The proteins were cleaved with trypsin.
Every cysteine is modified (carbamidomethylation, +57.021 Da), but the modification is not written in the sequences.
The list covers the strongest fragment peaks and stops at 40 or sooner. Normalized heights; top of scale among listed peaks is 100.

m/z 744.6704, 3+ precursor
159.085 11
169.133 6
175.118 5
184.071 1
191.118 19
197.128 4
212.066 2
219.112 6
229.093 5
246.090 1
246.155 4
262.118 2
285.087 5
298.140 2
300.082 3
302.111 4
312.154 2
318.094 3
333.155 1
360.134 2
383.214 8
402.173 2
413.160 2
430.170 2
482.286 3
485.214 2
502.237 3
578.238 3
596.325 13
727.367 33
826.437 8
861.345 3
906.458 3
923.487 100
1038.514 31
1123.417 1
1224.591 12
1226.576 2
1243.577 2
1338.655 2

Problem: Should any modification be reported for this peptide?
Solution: None.

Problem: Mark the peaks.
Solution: 175.118 [y1]; 246.155 [y2]; 383.214 [y3]; 482.286 [y4]; 596.325 [y5]; 727.367 [y6]; 826.437 [y7]; 923.487 [y8]; 1038.514 [y9]; 1224.591 [y10]; 219.112 [b2]; 333.155 [b3]; 578.238 [b5]; 906.458 [y8-NH3]; 430.170 [b4-NH3]; 191.118 [a2]; 169.133 [internal-PV-CO]; 197.128 [internal-PV]; 229.093 [internal-NN]; 246.090 [internal-NM]; 262.118 [internal-FN]; 300.082 [internal-DDS-H2O]; 302.111 [internal-WD]; 312.154 [internal-DPV]; 318.094 [internal-DDS]; 360.134 [internal-NNM]

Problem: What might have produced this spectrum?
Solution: AFNNMDDSLWDPVMNVHAR (0.99)

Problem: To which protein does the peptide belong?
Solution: Peroxisomal hydratase-dehydrogenase-epimerase (SMACR_09269, A0A8S8ZHD1), residues 401 to 419.

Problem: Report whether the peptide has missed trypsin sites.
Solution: Missed sites: 0.